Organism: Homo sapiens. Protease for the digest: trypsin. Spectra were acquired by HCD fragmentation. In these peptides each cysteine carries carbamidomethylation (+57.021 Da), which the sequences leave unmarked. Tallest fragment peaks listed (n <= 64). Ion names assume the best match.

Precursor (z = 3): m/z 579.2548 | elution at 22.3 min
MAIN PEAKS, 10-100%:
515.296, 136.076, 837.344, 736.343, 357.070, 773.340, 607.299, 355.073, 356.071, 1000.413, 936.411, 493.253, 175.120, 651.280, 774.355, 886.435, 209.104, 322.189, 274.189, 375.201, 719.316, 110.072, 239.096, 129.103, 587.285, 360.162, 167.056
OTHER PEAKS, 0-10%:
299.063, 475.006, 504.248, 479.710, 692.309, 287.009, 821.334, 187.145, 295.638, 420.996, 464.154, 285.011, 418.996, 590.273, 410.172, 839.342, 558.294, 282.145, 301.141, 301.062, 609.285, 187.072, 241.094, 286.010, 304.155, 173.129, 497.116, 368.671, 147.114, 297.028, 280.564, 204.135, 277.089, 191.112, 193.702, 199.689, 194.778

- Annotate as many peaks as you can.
  110.072 = immonium H, 136.076 = immonium Y, 175.120 = y1, 187.072 = internal-GE, 209.104 = b2, 277.089 = internal-EM(+15.99), 295.638 = b6-NH3++, 304.155 = b6++, 322.189 = b3, 360.162 = b7-NH3++, 368.671 = b7++, 375.201 = y3, 410.172 = y7-H2O++, 493.253 = b5, 504.248 = y4, 587.285 = y5-CH4SO, 590.273 = b6-NH3, 607.299 = b6, 651.280 = y5, 719.316 = b7-NH3, 736.343 = b7, 837.344 = y7, 936.411 = y8-CH4SO, 1000.413 = y8

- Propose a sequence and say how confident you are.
  HAIGNNEYGEM(+15.99)EAER, 99%